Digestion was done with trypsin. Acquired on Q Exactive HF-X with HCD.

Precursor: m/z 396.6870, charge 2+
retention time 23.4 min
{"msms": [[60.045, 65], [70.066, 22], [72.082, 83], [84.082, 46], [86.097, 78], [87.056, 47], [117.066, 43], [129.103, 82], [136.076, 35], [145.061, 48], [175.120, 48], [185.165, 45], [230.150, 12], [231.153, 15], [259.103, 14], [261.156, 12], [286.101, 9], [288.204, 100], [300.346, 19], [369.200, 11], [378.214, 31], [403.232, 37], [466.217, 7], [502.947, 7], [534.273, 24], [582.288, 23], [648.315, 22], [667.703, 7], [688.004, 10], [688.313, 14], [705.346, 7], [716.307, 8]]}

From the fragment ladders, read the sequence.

Precursor m/z = 396.6870, charge = 2+, neutral mass = 791.359 Da.

y ions in order from the C-terminus, measured from water plus a proton (19.018):
y1 175.120: +156.102 = R
y2 288.204: +113.084 = L/I
y3 403.232: +115.028 = D
y4 534.273: +131.041 = M
y5 648.315: +114.042 = N
Mass difference, last y ion to MH+: 144.05 = a mass that would fit G + S

b-ion series, N-terminus onward, starting at 1.007 (a proton):
b2 145.061: +144.054 = a mass that would fit G + S
b3 259.103: +114.042 = N

What the steps support is [144.054 Da]NMDLR; they leave the rest open. L stands for leucine or isoleucine, which have the same mass.

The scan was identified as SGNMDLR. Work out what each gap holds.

144.054 Da is SG, whose residues add up to 144.053.
Total: 791.360 Da calculated, 791.359 Da from the precursor.

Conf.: 0.99
Assignments:
60.045: a1+
86.097: immonium L/I
87.056: immonium N
117.066: a2+
145.061: b2+
175.120: y1+
259.103: b3+
288.204: y2+
403.232: y3+
534.273: y4+
648.315: y5+
688.313: y6-NH3+